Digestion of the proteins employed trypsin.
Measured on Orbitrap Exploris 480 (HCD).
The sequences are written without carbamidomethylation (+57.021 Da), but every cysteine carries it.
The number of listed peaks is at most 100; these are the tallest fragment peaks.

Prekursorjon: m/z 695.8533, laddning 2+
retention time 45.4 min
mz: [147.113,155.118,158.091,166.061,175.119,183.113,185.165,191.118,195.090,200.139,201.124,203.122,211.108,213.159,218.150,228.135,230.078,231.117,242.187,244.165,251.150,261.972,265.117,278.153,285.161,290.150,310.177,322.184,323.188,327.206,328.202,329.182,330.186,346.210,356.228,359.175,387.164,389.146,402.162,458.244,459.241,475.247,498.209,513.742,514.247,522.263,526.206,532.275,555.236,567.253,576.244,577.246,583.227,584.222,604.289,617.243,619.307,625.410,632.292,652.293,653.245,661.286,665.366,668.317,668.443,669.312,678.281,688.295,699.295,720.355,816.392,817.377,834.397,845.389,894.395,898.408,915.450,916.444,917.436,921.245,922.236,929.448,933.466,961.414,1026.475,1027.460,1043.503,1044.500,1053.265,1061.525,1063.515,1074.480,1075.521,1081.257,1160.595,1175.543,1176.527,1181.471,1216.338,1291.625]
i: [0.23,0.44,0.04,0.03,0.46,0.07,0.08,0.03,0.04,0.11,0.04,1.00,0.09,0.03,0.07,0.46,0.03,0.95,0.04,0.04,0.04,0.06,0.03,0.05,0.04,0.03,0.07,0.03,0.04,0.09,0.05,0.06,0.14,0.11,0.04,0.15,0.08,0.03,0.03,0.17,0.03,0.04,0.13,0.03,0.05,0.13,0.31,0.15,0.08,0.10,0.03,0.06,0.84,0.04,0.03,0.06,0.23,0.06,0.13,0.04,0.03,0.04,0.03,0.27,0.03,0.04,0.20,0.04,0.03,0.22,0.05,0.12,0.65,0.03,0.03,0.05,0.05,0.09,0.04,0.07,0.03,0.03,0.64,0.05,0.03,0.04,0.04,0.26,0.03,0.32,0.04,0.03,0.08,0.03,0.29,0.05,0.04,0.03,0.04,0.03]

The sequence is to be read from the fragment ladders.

Since the precursor at m/z 695.8533 has charge 2+, its neutral mass is 1389.692 Da.

Starting from water plus a proton (19.018), the y series reads from the C-terminus:
y1 147.113: +128.095 = K
y2 218.150: +71.037 = A
y3 346.210: +128.060 = Q
y4 475.247: +129.037 = E
y5 532.275: +57.028 = G
y6 619.307: +87.032 = S
y7 720.355: +101.048 = T
y8 834.397: +114.042 = N
y9 933.466: +99.069 = V
y10 1061.525: +128.059 = Q
y11 1160.595: +99.070 = V
y12 1291.625: +131.030 = M
The whole peptide (MH+) lies 99.07 above the last y ion, matching V

b series, read from the N-terminus, beginning at a proton (1.007):
b2 231.117: +230.110 = a gap (could be E + T, or M + V, in either order)
b3 330.186: +99.069 = V
b4 458.244: +128.058 = Q

The peptide that matches is VMVQVNTSGEQAK, with a calculated mass of 1389.692 Da.

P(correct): 0.99
Matched peaks: y1 (147.11), y2-H2O (200.14), y2-NH3 (201.12), a2 (203.12), y2 (218.15), internal-VQ (228.14), b2 (231.12), internal-VQV (327.21), y3-H2O (328.20), y3-NH3 (329.18), b3 (330.19), y3 (346.21), internal-MVQ (359.18), internal-SGEQ (402.16), b4 (458.24), y4 (475.25), y10-H2O 2+ (522.26), y5 (532.28), y6 (619.31), y7 (720.36), y8-H2O (816.39), y8-NH3 (817.38), y8 (834.40), y9-H2O (915.45), y9 (933.47), y10-NH3 (1044.50), y10 (1061.53), y11 (1160.60), y12 (1291.63)